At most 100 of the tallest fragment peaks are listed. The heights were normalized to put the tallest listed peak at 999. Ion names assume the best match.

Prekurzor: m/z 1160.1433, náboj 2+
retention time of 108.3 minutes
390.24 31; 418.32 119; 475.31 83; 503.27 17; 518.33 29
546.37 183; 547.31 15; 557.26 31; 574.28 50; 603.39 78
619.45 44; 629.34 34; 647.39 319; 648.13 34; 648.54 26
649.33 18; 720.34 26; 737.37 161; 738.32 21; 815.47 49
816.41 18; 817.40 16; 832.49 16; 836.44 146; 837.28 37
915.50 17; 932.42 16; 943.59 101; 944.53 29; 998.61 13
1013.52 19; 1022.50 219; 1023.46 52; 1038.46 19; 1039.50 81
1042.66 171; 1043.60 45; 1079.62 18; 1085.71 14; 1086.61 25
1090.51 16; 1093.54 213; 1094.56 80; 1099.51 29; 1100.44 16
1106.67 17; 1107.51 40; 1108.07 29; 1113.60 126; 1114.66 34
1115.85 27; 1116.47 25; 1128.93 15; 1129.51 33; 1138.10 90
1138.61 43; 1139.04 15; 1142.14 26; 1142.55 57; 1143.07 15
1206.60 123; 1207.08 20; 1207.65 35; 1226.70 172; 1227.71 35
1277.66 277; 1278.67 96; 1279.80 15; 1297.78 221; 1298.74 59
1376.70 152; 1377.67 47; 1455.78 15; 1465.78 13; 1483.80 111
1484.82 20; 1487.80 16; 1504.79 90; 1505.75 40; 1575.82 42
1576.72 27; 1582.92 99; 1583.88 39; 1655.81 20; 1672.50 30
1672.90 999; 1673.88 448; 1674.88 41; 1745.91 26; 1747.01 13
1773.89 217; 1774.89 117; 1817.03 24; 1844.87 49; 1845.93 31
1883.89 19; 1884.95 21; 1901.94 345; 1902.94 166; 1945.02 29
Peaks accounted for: 503.27 [y4], 574.28 [y5], 737.37 [y6], 836.44 [y7], 1022.50 [y8], 1093.54 [y9], 1206.60 [y10], 1277.66 [y11], 1376.70 [y12], 1504.79 [y13], 1575.82 [y14], 1672.90 [y15], 1773.89 [y16], 1844.87 [y17], 1901.94 [y18], 418.32 [b1], 475.31 [b2], 546.37 [b3], 647.39 [b4], 815.47 [b6], 943.59 [b7], 1042.66 [b8], 1113.60 [b9], 1226.70 [b10], 1297.78 [b11], 1483.80 [b12], 1582.92 [b13], 1745.91 [b14], 1817.03 [b15], 1945.02 [b16], 557.26 [y5-NH3], 720.34 [y6-NH3], 1655.81 [y15-NH3], 629.34 [b4-H2O], 390.24 [a1], 518.33 [a3], 619.45 [a4], 547.31 [b3 13C], 738.32 [y6 13C], 816.41 [b6 13C], 837.28 [y7 13C], 944.53 [b7 13C], 1023.46 [y8 13C], 1043.60 [b8 13C], 1094.56 [y9 13C], 1114.66 [b9 13C], 1227.71 [b10 13C], 1278.67 [y11 13C], 1298.74 [b11 13C], 1377.67 [y12 13C], 1484.82 [b12 13C], 1505.75 [y13 13C], 1576.72 [y14 13C], 1583.88 [b13 13C], 1673.88 [y15 13C], 1747.01 [b14 13C], 1774.89 [y16 13C], 1845.93 [y17 13C], 1902.94 [y18 13C]
Suggested sequence: (+304.21)-LGATPAQVALAWVYAQAER (prob. 99%)
Molecular formula: C100[13C]7H168N26[15N]2O29; Theoretical neutral mass: 2318.2708 Da; Precursor error: +0.6 ppm; Explained intensity: 85%; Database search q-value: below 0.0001; Protein: Aldo-keto reductase (KY5_0368, A0A291Q1L5); Neutral mass: 2318.272 Da; Order not shown by the fragments: A17-R19

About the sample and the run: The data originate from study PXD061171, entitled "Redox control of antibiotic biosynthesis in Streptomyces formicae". Biological source: Streptomyces formicae. Experimental condition: material: whole-cell biomass; medium: SFM agar; time: 5 days growth. Protease: trypsin. Instrument used: Orbitrap Eclipse. Fragmentation used: CID. The fragment scans are low resolution (about ±0.5 m/z).